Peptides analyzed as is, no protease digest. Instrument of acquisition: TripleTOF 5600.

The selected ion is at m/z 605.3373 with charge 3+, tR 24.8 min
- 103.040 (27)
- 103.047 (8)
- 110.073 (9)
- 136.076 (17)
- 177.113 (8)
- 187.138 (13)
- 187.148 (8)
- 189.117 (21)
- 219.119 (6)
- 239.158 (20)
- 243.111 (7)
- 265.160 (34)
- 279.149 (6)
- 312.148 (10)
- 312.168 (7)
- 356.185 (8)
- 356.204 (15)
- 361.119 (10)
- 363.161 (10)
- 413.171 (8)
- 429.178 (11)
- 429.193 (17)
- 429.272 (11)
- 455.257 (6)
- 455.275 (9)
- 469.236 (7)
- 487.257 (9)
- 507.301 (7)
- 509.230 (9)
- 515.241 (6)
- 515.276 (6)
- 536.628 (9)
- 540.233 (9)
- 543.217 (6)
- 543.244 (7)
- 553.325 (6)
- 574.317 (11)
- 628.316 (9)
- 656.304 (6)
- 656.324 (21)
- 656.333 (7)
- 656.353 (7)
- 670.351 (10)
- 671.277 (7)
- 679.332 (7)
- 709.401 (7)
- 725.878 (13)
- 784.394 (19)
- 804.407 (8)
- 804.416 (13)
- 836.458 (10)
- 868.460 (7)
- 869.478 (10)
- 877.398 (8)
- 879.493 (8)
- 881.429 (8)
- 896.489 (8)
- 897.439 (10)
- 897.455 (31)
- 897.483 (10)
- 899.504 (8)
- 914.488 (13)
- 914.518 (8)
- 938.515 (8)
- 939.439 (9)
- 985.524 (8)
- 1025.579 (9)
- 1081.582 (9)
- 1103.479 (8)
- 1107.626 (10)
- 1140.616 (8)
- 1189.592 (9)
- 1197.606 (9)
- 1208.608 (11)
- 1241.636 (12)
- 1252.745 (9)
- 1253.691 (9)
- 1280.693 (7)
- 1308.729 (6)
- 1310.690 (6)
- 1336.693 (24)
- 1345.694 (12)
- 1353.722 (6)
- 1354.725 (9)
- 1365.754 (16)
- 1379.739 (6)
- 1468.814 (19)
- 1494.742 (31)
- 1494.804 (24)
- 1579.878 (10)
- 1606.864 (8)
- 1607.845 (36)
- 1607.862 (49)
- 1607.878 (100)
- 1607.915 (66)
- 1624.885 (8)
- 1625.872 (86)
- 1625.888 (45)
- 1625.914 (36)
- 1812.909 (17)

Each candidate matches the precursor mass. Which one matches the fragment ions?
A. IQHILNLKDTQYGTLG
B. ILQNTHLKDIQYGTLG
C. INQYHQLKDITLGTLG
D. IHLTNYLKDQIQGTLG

The answer is C.

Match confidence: 0.99
Assignments: 110.073: imm(H), 136.076: imm(Y), 189.117: y2, 356.185: b3, 429.193: int. QYH, 507.301: y10-NH3²⁺, 543.244: int. NQYH, 656.324: b5, 725.878: b12-NH3²⁺, 784.394: b6, 804.416: b14-H2O²⁺, 869.478: a7, 897.455: b7, 899.504: y9-H2O, 1025.579: b8, 1140.616: b9, 1253.691: b10, 1336.693: b11-H2O, 1354.725: b11, 1607.862: b14-H2O, 1625.872: b14